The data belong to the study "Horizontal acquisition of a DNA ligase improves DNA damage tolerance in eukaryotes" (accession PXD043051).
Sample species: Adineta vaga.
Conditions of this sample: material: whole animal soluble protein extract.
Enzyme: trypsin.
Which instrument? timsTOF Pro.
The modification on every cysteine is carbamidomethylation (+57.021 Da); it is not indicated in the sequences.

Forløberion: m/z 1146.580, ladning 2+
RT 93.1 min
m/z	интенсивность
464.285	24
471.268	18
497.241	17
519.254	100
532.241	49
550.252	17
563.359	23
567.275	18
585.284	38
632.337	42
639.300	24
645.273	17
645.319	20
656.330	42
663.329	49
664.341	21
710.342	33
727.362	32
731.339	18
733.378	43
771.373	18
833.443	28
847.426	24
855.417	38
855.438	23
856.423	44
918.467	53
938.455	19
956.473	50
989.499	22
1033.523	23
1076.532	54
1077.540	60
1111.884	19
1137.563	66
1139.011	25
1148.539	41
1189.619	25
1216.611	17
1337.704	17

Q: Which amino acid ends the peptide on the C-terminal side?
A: Arginine [R].

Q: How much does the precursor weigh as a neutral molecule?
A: 2291.145 Da, from (m/z − 1.00728) × 2.

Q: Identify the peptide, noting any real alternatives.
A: QVLEDAAQTFLSAANTITNER
Match probability: 0.99

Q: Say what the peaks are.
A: y4 519.254; precursor-18^2 1137.563; y10 M+1 1077.540; y10 1076.532; y8 918.467; b9 956.473; y6 733.378; y5 632.337; b6 656.330; b5 585.284; b8 855.417; b7-17 710.342; b7 727.362; y11 1189.619; b6-17 639.300; y7 847.426; y9 989.499; b9-18 938.455; b5-18 567.275; b11 1216.611